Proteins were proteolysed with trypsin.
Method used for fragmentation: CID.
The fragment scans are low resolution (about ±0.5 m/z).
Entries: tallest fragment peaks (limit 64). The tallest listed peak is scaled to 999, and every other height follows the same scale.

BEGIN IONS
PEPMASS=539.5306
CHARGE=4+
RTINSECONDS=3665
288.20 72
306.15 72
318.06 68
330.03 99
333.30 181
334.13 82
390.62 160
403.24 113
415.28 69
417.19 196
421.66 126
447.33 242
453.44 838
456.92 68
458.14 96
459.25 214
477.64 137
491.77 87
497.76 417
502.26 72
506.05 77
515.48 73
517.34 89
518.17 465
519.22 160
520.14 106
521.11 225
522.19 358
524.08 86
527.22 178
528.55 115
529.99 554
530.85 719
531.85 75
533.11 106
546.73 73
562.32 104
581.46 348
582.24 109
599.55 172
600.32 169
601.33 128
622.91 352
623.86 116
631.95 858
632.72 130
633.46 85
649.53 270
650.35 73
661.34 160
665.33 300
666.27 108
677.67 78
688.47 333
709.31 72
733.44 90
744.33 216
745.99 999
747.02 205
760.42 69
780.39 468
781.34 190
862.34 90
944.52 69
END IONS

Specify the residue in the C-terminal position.
R, arginine.

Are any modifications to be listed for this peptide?
The answer is no.

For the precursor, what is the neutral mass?
Multiplying (m/z − 1.00728) by 4 gives a neutral mass of 2154.093 Da.

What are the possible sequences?
AHGEETVKVPITLDFDDIR [0.99]

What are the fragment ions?
745.99 is b14^2; 631.95 is b12^2; 780.39 is y6; 518.17 is y4; 497.76 is b14^3 or y8^2; 581.46 is b11^2; 688.47 is b13^2; 665.33 is y5; 447.33 is y7^2; 781.34 is y6 M+1; 333.30 is y5^2; 519.22 is y4 M+1; 403.24 is y3; 666.27 is y5 M+1; 524.08 is b5; 288.20 is y2

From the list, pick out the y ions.
y2, y3, y4, y5, y6 and y7.

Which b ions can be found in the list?
b5, b11, b12, b13 and b14.

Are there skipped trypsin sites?
Yes; the enzyme missed 1, after K8.

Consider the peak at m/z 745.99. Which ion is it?
The ion observed at m/z 745.99 is b14^2. It represents the first 14 residues (AHGEETVKVPITLD), charge 2+.